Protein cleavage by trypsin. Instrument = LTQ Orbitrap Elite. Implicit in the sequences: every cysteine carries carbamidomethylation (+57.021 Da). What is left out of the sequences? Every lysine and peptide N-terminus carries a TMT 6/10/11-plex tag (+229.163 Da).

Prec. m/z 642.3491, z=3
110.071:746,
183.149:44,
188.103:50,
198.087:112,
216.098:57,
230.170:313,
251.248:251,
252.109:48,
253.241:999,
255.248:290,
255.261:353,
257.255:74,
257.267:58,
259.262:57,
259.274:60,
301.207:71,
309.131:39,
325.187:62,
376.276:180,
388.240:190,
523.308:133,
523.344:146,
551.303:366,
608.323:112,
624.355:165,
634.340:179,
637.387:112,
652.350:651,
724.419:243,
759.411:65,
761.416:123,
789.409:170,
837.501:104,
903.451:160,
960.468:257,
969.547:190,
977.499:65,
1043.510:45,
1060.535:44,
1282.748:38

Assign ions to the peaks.
376.28: y1; 523.34: y2; 637.39: y3; 724.42: y4; 837.50: y5; 301.21: b1; 388.24: b2; 551.30: b3; 652.35: b4; 789.41: b5; 903.45: b6; 960.47: b7; 634.34: b4-H2O; 523.31: a3; 624.36: a4; 761.42: a5; 252.11: int(HN); 309.13: int(HNG); 110.07: H immonium; 230.17: tag ion

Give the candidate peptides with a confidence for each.
ASYTHNGQLSNFK - secure, 99%

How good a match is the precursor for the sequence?
m/z (calc) = 642.3476; error = +2.4 ppm.

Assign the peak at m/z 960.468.
Identity of m/z 960.468: b7 - the first 7 residues (ASYTHNG), charge 1+.